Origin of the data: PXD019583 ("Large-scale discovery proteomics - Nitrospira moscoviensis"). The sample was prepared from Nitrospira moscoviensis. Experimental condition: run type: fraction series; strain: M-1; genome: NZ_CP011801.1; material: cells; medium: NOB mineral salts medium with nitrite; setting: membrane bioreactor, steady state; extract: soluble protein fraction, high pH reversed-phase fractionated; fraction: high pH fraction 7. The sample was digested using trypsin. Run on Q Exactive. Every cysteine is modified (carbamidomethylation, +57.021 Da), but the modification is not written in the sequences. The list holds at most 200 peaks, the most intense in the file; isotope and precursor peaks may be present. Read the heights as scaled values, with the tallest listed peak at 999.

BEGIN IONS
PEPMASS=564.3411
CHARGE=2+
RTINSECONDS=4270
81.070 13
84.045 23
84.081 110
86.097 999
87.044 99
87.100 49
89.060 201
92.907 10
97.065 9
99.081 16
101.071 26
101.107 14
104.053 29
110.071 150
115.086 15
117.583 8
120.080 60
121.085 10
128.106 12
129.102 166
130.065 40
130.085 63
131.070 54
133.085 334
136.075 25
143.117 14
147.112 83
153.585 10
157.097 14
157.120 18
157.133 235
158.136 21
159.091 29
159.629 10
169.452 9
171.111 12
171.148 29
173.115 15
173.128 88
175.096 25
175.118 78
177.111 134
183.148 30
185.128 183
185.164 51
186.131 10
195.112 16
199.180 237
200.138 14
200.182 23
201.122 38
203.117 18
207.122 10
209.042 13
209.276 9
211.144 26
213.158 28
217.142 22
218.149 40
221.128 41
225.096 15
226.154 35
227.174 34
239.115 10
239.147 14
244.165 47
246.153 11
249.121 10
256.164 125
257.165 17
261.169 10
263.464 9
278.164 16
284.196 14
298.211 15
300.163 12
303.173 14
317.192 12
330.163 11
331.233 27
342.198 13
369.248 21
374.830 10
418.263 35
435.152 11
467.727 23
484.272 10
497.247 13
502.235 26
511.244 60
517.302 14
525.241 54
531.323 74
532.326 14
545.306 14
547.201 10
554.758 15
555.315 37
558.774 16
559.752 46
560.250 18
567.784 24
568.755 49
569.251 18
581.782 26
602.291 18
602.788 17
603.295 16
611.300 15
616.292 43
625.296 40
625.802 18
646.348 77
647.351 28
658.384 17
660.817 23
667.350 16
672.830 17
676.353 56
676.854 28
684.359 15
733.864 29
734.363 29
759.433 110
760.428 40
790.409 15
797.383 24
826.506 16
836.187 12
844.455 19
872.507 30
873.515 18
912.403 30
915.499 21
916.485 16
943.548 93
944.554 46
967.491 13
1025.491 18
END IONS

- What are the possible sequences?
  {"AIALLDTLAAR": "99%"}

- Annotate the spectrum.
  m/z 86.097: Imm-L/I
m/z 157.133: a2
m/z 185.128: b2
m/z 256.164: b3
m/z 759.433: y7
m/z 943.548: y9
m/z 175.118: y1
m/z 646.348: y6
m/z 531.323: y5
m/z 87.100: Imm-L/I M+1
m/z 944.554: y9 M+1
m/z 647.351: y6 M+1
m/z 158.136: a2 M+1
m/z 369.248: b4
m/z 257.165: b3 M+1
m/z 298.211: int. IAL
m/z 532.326: y5 M+1
m/z 342.198: int. LLD
m/z 317.192: y3
m/z 300.163: y3-NH3
m/z 246.153: y2
m/z 330.163: int. LDT
m/z 186.131: b2 M+1

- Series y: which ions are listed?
  y1, y2, y3, y5, y6, y7 and y9.